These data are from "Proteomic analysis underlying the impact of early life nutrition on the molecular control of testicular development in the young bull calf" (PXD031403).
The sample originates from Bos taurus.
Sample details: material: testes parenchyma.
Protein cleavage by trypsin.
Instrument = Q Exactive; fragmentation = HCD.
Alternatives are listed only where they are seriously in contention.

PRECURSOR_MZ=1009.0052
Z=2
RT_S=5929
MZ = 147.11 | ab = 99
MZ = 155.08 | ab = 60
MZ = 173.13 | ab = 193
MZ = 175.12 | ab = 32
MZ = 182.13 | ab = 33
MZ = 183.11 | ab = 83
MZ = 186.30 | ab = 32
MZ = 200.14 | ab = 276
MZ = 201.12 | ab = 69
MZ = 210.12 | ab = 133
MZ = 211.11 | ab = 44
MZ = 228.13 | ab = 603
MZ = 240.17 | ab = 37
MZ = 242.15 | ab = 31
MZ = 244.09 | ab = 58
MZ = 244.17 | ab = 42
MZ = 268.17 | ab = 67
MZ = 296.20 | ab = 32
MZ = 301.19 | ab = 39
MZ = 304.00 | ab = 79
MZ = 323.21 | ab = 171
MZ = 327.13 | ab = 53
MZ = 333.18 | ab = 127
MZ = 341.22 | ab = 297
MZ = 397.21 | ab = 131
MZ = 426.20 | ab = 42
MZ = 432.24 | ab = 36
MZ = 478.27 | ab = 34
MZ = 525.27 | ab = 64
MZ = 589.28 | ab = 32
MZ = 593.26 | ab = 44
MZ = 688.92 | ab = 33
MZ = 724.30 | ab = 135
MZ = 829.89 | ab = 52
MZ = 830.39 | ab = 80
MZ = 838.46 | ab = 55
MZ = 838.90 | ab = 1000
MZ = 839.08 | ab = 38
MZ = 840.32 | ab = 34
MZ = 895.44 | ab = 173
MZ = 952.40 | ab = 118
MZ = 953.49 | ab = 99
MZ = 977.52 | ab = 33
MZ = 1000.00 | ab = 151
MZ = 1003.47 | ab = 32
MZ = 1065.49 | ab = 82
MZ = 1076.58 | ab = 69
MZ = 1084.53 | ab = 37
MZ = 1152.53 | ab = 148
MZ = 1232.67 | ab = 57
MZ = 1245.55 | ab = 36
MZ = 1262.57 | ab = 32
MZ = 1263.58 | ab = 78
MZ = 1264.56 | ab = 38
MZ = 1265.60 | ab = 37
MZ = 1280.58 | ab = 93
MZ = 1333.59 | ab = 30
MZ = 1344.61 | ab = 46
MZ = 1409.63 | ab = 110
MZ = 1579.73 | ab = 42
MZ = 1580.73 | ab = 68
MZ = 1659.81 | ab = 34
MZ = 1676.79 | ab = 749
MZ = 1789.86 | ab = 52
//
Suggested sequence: none found